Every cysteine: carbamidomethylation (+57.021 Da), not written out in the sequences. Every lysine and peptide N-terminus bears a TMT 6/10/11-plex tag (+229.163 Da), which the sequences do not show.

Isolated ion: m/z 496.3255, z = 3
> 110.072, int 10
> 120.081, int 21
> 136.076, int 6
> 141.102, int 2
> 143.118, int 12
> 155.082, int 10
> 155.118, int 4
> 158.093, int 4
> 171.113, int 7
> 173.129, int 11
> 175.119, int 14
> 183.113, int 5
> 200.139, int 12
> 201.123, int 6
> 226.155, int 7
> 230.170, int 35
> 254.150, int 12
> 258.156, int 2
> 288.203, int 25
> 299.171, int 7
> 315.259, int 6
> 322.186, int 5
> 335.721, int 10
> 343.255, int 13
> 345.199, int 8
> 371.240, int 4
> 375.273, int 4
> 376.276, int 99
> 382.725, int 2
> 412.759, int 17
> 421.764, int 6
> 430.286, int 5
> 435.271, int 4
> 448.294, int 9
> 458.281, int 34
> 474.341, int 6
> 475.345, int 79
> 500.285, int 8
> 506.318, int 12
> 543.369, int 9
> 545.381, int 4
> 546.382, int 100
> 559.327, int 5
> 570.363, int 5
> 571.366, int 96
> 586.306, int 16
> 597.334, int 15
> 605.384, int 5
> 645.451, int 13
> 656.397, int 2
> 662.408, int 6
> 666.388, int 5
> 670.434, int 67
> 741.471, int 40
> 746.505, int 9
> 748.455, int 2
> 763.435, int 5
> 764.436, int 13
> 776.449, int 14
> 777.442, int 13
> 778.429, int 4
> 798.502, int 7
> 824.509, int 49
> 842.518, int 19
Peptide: DLIVATVAVK [99%]
PTMs: only the fixed ones
Monoisotopic mass: 1485.9536 Da
Matched intensity: 66%
Backbone bonds with an ion: 9 of 9
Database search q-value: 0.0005
Source protein: Bifunctional purine biosynthesis protein ATIC (Atic, Q9CWJ9)
Location: 417-426
Organism: Mus musculus
Precursor neutral mass: 1485.955 Da
Order not fixed by the main ion series: none
Peak identities:
mz,ion
143.118,internal-VA-CO
171.113,internal-VA
173.129,internal-TV-CO
183.113,internal-TV-H2O
201.123,internal-TV
230.170,cleaved tag
345.199,b1
376.276,y1
430.286,a2
458.281,b2
475.345,y2
543.369,a3
546.382,y3
571.366,b3
645.451,y4
670.434,b4
741.471,b5
746.505,y5
824.509,b6-H2O
842.518,b6

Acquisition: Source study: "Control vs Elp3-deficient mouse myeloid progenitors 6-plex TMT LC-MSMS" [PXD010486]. The sample under study is from Mus musculus. Conditions of this sample: material: bone marrow myeloid progenitor cells (Lineage- Sca1- Kit+); genotypes mixed: control (Elp3 floxed) and Elp3-deficient (Elp3 floxed vav-iCre), 3 each. The digest was prepared with trypsin. The experiment used Q Exactive as its mass spectrometer.